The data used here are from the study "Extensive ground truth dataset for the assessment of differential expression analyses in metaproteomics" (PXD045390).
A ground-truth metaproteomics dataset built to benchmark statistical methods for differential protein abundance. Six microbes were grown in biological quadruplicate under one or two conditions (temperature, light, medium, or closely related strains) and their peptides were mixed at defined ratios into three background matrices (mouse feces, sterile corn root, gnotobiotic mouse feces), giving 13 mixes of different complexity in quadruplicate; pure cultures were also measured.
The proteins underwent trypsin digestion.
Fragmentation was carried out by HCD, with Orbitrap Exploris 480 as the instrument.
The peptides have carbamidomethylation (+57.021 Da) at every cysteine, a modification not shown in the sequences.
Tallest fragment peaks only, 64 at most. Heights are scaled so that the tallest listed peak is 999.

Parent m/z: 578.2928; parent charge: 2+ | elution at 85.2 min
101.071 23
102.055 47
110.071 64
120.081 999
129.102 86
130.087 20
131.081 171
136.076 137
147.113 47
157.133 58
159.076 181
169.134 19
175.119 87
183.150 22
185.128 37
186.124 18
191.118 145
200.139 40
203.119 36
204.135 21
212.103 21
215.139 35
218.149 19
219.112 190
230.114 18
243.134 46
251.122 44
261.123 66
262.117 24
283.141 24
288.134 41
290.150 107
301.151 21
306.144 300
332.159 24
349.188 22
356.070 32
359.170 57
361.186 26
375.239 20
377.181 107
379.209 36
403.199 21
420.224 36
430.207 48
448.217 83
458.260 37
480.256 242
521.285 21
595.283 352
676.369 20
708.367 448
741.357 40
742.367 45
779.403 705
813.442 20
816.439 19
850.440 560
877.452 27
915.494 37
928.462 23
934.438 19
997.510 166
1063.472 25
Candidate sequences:
1. SAFAAIDTGFR (confidence 0.99)
Formula: C52H78N14O16
Theoretical neutral mass: 1154.5720 Da
Precursor error: -0.8 ppm
Cleavages seen: 8 of 10
Neutral mass: 1154.571 Da
Residues the ladder does not order: S1-A2, G9-F10
Ions assigned: 175.119 -> y1, 379.209 -> y3, 480.256 -> y4, 595.283 -> y5, 708.367 -> y6, 779.403 -> y7, 850.440 -> y8, 997.510 -> y9, 159.076 -> b2, 306.144 -> b3, 377.181 -> b4, 448.217 -> b5, 288.134 -> b3-H2O, 359.170 -> b4-H2O, 430.207 -> b5-H2O, 131.081 -> a2, 349.188 -> a4, 420.224 -> a5, 157.133 -> internal AI-CO, 185.128 -> internal AI, 191.118 -> internal AF-CO, 219.112 -> internal AF, 290.150 -> internal AFA, 361.186 -> internal AFAA, 120.081 -> Imm-F